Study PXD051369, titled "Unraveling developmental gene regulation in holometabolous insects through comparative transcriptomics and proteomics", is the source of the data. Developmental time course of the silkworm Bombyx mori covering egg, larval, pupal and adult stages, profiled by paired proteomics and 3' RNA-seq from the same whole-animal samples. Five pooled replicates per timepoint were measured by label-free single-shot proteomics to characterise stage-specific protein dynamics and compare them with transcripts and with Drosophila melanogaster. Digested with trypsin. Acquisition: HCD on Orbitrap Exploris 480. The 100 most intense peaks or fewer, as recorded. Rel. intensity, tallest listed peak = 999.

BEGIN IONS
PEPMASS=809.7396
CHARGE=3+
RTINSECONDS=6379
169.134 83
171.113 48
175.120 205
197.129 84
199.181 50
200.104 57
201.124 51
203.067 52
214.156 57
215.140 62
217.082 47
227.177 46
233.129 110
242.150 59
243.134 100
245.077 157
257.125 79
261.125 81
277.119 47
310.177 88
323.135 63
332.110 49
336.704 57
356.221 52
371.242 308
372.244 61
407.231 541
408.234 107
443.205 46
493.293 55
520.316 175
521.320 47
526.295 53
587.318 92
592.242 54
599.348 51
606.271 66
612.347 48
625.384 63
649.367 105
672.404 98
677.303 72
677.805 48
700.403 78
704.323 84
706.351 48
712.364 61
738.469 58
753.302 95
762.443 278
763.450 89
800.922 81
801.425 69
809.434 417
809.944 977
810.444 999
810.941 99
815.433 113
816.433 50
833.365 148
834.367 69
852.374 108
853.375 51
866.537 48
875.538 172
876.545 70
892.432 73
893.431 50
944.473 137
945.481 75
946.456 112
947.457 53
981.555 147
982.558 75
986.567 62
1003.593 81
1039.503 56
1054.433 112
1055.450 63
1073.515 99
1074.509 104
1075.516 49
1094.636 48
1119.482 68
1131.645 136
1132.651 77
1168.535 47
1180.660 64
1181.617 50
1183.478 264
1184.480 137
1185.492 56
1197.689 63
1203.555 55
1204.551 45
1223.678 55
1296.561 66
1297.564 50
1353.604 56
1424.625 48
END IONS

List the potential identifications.
GTFHYM(+15.99)VSDELGAQILELPYK
Conf.: 0.99

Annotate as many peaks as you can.
310.177 (y2); 407.231 (y3); 520.316 (y4); 649.367 (y5); 762.443 (y6); 875.538 (y7); 1003.593 (y8); 1131.645 (y10); 443.205 (b4); 606.271 (b5); 753.302 (b6); 852.374 (b7); 1054.433 (b9); 1183.478 (b10); 592.242 (b10²⁺); 1296.561 (b11); 677.303 (b12²⁺); 1424.625 (b13); 986.567 (y8-NH3); 493.293 (y8-H2O²⁺); 1119.482 (b10-CH4SO); 242.150 (LGA internal); 257.125 (GAQ internal); 332.110 (SDE internal); 356.221 (ILE internal); 408.234 (y3 iso1); 521.320 (y4 iso1); 677.805 (b12²⁺ iso1); 763.450 (y6 iso1); 853.375 (b7 iso1); 876.545 (y7 iso1); 1132.651 (y10 iso1); 1184.480 (b10 iso1); 1185.492 (b10 iso2); 1297.564 (b11 iso1)

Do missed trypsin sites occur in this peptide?
None were missed.

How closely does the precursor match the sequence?
Against the calculated m/z of 809.7349, the error is +5.8 ppm.

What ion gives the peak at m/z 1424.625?
m/z 1424.625 corresponds to b13, i.e. the first 13 residues (GTFHYMVSDELGA), charge 1+.

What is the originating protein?
Serpin-6 (100126553, A8IE37), residues 236 to 256.